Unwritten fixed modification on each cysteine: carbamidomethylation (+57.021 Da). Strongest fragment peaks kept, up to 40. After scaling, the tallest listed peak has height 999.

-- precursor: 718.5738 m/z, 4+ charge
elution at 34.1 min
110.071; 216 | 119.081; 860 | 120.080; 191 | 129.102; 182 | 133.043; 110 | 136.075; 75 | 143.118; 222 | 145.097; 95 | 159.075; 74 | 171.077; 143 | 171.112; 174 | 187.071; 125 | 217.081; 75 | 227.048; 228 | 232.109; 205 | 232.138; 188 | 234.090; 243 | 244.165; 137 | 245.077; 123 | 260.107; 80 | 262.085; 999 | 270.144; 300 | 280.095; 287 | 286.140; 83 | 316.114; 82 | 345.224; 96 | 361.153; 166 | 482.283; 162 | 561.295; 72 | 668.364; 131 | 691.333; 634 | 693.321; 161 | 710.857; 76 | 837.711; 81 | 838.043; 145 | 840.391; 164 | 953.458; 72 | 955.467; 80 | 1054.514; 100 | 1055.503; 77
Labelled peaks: b2 at 262.085, y2 at 280.095, a2 at 234.090, immonium H at 110.071, immonium F at 120.080, b3 at 361.153, y7 at 840.391, y6 at 693.321, y22+++ isotope at 838.043, immonium C(cam) at 133.043, y9 at 1054.514, int VAD at 286.140, int ADE at 316.114, y22+++ at 837.711
Possible sequences:
- TCVADESAENCDKSLHTLFGDKLCT (prob. 90%)
Modified residues: only the fixed ones
Calculated monoisotopic mass: 2870.2521 Da
Precursor mass error: +4.9 ppm
Share of listed intensity explained: 39%
Bonds covered: 6 of 24
Protein match: Albumin (ALB, P02768)
Residues: 76-100
Protein's organism: Homo sapiens
Observed mass: 2870.266 Da
Order not shown by the fragments: T1-C2, A4-H16, T17-L18, G20-L23, C24-T25

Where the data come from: The sample originates from Homo sapiens. Experimental condition: material: urine; clinical group: healthy; extract: protein fraction (ultrafiltration retentate, digested); fraction: fraction 6; method: LC-MS/MS, Q Exactive. Fragmentation was carried out by HCD.